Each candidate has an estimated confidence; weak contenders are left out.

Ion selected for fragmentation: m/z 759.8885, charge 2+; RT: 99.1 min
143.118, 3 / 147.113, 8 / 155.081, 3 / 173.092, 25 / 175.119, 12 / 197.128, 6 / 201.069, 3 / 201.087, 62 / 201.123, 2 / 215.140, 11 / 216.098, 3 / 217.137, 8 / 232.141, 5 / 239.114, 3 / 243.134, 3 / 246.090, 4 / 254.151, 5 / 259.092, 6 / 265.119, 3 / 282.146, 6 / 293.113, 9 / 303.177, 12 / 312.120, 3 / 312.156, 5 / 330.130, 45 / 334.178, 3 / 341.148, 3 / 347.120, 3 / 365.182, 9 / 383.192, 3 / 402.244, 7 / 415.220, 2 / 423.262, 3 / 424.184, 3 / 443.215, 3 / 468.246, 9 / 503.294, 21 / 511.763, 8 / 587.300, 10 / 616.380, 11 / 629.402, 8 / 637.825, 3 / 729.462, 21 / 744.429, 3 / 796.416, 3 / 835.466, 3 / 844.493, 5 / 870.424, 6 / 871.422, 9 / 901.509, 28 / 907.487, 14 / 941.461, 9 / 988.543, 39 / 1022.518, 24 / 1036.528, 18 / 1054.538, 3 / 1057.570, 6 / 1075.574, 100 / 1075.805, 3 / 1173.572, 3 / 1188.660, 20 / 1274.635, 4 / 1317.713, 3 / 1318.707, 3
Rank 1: MLTHEYDLLIDR (very likely, 90%)
Modified residues: none
Formula: C67H107N17O21S
Explained intensity: 12%
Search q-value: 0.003
Source protein: Nicotinate-nucleotide adenylyltransferase (Bd2547, Q6MK64)
Residues: 81-92
Protein's organism: Bdellovibrio bacteriovorus
Peak annotations: 175.12 [y1] | 217.14 [a2] | 587.30 [y9++] | 629.40 [y5] | 637.83 [y10++] | 744.43 [y6] | 907.49 [y7] | 1036.53 [y8] | 1274.64 [y10]
Probably mixed in: AEEISSGDLITVAGR (2+), giving 201.09 [b2] | 232.14 [y2] | 303.18 [y3] | 330.13 [b3] | 402.24 [y4] | 443.22 [b4] | 503.29 [y5] | 616.38 [y6] | 729.46 [y7] | 844.49 [y8] | 901.51 [y9] | 988.54 [y10] | 1075.57 [y11] | 1188.66 [y12]

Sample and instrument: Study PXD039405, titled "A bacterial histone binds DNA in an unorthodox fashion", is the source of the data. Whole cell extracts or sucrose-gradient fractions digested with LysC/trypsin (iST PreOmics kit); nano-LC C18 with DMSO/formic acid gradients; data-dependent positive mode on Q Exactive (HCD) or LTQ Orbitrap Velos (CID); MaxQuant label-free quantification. Sample conditions: organism: Bdellovibrio bacteriovorus; material: cells; extract: whole cell extract; method: Q Exactive, HCD, 120 min gradient. Proteolysis was carried out with trypsin. Precursor fragmentation: HCD.